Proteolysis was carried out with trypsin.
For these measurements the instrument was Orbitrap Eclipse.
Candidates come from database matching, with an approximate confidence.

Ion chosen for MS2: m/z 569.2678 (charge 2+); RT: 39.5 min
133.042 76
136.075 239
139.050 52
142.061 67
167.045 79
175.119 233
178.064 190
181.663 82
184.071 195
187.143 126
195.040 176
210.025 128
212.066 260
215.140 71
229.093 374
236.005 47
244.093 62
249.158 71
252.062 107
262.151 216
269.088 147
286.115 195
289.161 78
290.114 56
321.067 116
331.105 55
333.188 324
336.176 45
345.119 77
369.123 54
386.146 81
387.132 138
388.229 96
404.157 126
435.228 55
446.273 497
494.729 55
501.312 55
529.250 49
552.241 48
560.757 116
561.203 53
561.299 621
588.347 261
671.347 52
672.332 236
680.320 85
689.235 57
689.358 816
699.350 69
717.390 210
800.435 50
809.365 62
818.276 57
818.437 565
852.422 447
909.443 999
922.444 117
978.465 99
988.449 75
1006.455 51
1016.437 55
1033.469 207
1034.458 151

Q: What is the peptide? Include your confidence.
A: NNGYQDLASR
Assignment confidence: 99%
Other candidates: none

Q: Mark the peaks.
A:
m/z 909.443: y8
m/z 689.358: y6
m/z 561.299: y5
m/z 446.273: y4
m/z 852.422: y7
m/z 229.093: b2
m/z 333.188: y3
m/z 212.066: b2-NH3
m/z 136.075: imm(Y)
m/z 672.332: y6-NH3
m/z 175.119: y1
m/z 262.151: y2
m/z 286.115: b3
m/z 269.088: b3-NH3
m/z 560.757: precursor-NH3^2
m/z 244.093: QD internal
m/z 671.347: y6-H2O
m/z 1006.455: y9-NH3
m/z 336.176: y6-H2O^2
Probable co-eluting peptide: C[Carbamidomethyl]C[Carbamidomethyl]TESLVNR (2+, m/z 569.75): y2 289.161, b2 321.067, y3 388.229, y4 501.312, y5 588.347, y6 717.390, y7 818.437, y8 978.465